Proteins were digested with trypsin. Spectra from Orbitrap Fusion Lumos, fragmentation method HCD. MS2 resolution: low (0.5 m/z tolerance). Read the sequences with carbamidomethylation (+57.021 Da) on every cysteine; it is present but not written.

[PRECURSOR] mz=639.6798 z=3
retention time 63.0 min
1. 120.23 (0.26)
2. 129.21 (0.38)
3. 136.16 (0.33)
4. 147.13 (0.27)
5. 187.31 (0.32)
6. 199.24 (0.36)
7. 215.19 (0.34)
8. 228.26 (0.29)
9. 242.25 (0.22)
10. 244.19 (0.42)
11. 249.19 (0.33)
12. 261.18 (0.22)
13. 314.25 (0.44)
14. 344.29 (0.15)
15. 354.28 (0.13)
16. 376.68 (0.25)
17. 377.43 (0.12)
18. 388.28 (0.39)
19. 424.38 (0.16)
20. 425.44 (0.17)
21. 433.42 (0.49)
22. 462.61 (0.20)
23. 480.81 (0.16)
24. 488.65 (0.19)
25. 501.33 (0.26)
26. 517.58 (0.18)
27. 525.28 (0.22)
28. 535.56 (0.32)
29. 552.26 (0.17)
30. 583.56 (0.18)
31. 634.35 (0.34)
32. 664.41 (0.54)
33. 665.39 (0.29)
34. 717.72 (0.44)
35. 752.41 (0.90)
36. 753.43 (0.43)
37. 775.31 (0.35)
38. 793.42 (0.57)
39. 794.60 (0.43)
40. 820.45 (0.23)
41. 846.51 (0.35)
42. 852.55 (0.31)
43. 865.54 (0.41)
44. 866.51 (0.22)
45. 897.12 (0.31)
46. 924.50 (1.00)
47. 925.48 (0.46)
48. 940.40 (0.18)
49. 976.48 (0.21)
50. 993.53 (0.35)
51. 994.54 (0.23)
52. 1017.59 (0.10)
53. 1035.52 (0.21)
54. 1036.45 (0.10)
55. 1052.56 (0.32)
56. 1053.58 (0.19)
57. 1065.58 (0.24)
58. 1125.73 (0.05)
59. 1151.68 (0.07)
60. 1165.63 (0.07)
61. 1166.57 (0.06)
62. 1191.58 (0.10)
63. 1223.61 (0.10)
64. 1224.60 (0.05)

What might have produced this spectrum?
{"KGQPNLNLQMEYLLQK": "99%"}

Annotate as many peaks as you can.
147.13 → y1
388.28 → y3
501.33 → y4
664.41 → y5
793.42 → y6
924.50 → y7
1052.56 → y8
1165.63 → y9
583.56 → y9^2+
314.25 → b3
525.28 → b5
752.41 → b7
376.68 → b7^2+
865.54 → b8
433.42 → b8^2+
993.53 → b9
129.21 → y1-18
1035.52 → y8-17
424.38 → b8-18^2+
976.48 → b9-17
136.16 → imm Y
665.39 → y5 M+1
753.43 → b7 M+1
925.48 → y7 M+1
994.54 → b9 M+1
1036.45 → y8-17 M+1
1053.58 → y8 M+1
1166.57 → y9 M+1

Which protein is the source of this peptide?
Thyroid transcription factor 1-associated protein 26 (Ccdc59, Q8R2N0), residues 220 to 235.

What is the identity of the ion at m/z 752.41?
Assignment for m/z 752.41: b7, i.e. the first 7 residues (KGQPNLN), charge 1+.

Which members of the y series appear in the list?
y1, y3, y4, y5, y6, y7, y8 and y9.

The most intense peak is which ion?
You are looking at y7 at m/z 924.50, which corresponds to the last 7 residues (MEYLLQK), charge 1+.